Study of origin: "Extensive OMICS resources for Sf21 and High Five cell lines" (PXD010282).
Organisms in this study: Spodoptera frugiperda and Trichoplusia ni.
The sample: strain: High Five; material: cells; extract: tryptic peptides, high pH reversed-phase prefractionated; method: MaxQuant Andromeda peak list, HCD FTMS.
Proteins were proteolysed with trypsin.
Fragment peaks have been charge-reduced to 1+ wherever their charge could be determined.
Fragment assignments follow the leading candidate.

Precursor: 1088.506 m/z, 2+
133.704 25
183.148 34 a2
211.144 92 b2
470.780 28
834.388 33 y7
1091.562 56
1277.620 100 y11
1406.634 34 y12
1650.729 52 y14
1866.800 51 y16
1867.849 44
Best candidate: LPVSEEDEWSGINSDLETR
How sure: good, 90%
Other possibilities: none close
Modified residues: none
Chemical formula: C92H142N24O37
Theoretical neutral mass: 2174.9968 Da
Cleavages seen: 6 of 18